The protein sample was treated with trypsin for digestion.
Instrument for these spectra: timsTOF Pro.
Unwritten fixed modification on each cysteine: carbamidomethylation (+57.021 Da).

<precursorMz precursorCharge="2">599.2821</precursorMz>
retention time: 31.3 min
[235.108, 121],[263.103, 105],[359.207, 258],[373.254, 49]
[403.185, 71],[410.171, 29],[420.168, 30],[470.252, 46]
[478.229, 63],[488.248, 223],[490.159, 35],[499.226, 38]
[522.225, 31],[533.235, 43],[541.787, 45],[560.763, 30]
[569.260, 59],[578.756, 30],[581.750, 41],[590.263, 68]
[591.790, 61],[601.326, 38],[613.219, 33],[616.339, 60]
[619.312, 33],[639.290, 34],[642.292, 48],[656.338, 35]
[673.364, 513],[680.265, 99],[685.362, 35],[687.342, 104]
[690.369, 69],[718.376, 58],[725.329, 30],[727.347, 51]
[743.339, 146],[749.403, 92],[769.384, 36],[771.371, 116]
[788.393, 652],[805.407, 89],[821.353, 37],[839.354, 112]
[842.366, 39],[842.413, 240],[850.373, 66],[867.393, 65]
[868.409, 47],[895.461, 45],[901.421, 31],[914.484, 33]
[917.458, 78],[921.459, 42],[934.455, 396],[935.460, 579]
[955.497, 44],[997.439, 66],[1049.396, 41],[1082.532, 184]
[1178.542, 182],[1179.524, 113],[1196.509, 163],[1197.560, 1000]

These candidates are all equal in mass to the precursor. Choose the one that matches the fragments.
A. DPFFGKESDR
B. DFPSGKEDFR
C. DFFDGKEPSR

(C)
Looking at matched b and y ions, we get 1 for A, 3 for B and 10 for C.

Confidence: firm, 99%
Assignments: 359.21 [y3]; 488.25 [y4]; 616.34 [y5]; 673.36 [y6]; 788.39 [y7]; 935.46 [y8]; 1082.53 [y9]; 263.10 [b2]; 410.17 [b3]; 839.35 [b7]; 656.34 [y6-NH3]; 771.37 [y7-NH3]; 917.46 [y8-H2O]; 821.35 [b7-H2O]; 235.11 [a2]; 1197.56 [prec]